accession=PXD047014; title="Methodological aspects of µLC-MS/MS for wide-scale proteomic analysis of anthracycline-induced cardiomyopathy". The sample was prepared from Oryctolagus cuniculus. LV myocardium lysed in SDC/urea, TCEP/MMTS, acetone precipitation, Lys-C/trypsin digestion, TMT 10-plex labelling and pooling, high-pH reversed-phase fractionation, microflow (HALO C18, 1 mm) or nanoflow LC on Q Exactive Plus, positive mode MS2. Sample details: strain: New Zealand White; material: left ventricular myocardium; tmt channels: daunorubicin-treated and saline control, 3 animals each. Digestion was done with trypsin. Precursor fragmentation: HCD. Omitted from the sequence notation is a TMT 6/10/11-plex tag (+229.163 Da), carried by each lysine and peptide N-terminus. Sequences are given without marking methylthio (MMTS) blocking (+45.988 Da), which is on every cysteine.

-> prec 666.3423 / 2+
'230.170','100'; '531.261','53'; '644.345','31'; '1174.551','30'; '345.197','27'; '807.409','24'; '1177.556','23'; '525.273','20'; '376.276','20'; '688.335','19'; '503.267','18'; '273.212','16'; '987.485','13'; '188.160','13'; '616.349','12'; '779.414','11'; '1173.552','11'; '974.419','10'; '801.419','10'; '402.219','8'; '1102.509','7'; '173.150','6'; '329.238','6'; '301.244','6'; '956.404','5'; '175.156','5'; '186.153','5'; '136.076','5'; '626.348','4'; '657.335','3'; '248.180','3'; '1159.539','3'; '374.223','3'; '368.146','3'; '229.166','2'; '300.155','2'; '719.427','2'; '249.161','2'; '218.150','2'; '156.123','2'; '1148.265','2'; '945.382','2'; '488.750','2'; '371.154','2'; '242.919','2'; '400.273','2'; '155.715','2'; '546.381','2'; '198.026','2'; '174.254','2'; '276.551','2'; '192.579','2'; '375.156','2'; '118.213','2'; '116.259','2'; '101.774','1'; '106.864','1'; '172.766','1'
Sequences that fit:
1. DGELYCK, probability 0.75
2. DGEIYCK, probability 0.25
Observed mass: 1330.670 Da
Ion assignments, taking the likeliest candidate: intact tag 230.170, b3 531.261, b4 644.345, b1 345.197, b5 807.409, y2 525.273, y1 376.276, y3 688.335, a3 503.267, y6 987.485, a4 616.349, a5 779.414, y4 801.419, b2 402.219, b6 956.404, Y immonium 136.076, p-H2O(2+) 657.335, a2 374.223, int. GEL 300.155